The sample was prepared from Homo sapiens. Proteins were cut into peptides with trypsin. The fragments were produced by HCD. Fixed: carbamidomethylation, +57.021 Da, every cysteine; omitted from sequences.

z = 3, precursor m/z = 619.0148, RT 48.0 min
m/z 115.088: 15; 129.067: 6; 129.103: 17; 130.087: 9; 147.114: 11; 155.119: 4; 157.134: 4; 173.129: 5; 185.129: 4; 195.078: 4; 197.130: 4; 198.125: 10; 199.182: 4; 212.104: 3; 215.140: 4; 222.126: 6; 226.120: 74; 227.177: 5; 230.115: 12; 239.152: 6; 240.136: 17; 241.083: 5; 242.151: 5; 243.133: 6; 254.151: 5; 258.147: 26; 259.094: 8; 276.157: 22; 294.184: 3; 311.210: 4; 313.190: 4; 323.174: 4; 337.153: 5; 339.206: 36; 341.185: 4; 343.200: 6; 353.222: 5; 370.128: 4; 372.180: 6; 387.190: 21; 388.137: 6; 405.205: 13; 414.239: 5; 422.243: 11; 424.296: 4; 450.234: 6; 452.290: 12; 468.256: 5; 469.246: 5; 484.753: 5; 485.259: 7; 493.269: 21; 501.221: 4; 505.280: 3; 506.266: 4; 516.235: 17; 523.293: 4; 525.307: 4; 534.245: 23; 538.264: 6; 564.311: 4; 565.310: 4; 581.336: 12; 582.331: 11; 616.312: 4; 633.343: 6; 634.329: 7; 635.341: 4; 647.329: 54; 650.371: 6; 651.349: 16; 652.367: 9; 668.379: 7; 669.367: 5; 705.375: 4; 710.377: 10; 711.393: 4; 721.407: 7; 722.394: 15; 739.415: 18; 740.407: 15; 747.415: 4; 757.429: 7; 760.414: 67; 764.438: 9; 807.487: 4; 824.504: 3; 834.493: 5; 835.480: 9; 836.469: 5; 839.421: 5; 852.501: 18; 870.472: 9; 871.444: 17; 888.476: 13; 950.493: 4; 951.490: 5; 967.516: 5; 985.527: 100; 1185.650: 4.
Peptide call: QKTQLASLPQIIEEEK
Match probability: 0.99
Mods: none; Monoisotopic mass: 1854.0098 Da; Precursor mass error: +6.9 ppm; Intensity explained: 74%; Bond coverage: 10 of 15; Protein: DNA replication ATP-dependent helicase/nuclease DNA2 (DNA2, P51530); Residues: 376-391; Species: Homo sapiens
Matched peaks: {"129.10": "y1-H2O+", "130.09": "y1-NH3+", "147.11": "y1+", "157.13": "int(LA-CO)", "185.13": "int(LA)", "198.13": "int(PQ-CO)", "199.18": "int(II-CO)", "212.10": "int(TQ-H2O)", "226.12": "int(PQ)", "227.18": "int(II)", "230.12": "int(TQ)", "239.15": "b2-H2O+", "240.14": "b2-NH3+", "241.08": "int(EE-H2O)", "242.15": "int(QL)", "258.15": "y2-H2O+", "259.09": "int(EE)", "276.16": "y2+", "313.19": "int(QLA)", "339.21": "int(LPQ)", "341.19": "b3-NH3+", "343.20": "int(TQL)", "370.13": "int(EEE-H2O)", "372.18": "int(IEE)", "387.19": "y3-H2O+", "388.14": "int(EEE)", "405.21": "y3+", "414.24": "int(TQLA)", "452.29": "int(LPQI)", "468.26": "b4-H2O+", "469.25": "b4-NH3+", "484.75": "y8-NH3++", "493.27": "y8++", "501.22": "int(IEEE)", "516.24": "y4-H2O+", "534.25": "y4+", "581.34": "int(PQIIE)", "582.33": "b5-NH3+", "647.33": "y5+", "710.38": "int(PQIIEE)", "739.42": "b7-H2O+", "740.41": "b7-NH3+", "757.43": "b7+", "760.41": "y6+", "852.50": "b8-H2O+", "870.47": "y7-H2O+", "871.44": "y7-NH3+", "888.48": "y7+", "967.52": "y8-H2O+", "985.53": "y8+", "1185.65": "y10+"}